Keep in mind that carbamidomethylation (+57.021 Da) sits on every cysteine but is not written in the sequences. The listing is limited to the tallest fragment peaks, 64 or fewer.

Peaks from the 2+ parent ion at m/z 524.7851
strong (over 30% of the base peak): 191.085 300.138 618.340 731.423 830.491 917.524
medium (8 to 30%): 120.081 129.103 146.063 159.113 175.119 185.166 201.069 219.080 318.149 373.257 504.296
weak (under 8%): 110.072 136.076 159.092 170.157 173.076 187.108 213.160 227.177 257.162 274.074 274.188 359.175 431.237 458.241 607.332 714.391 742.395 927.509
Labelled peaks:
m/z 175.119: y1+
m/z 274.188: y2+
m/z 373.257: y3+
m/z 504.296: y4+
m/z 618.340: y5+
m/z 731.423: y6+
m/z 830.491: y7+
m/z 917.524: y8+
m/z 219.080: b2+
m/z 318.149: b3+
m/z 431.237: b4+
m/z 257.162: y2-NH3+
m/z 714.391: y6-NH3+
m/z 201.069: b2-H2O+
m/z 300.138: b3-H2O+
m/z 191.085: a2+
m/z 159.113: internal SV-CO
m/z 185.166: internal VL-CO
m/z 187.108: internal SV
m/z 213.160: internal VL
m/z 359.175: internal LNM
m/z 458.241: internal VLNM
Likeliest peptide: MSVLNMVVR
Certainty: very high, 99%
Other contenders: none
Precursor error: -1.2 ppm
Explained intensity: 88%
Backbone bonds with an ion: 8 of 8
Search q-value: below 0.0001
Species: Homo sapiens
Neutral mass: 1047.556 Da
Order taken from the database: none

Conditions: The sample was obtained from Homo sapiens. Conditions of this sample: material: cell lysate affinity pull-down. Enzymatic digestion was performed using trypsin. Acquisition: HCD on Q Exactive Plus.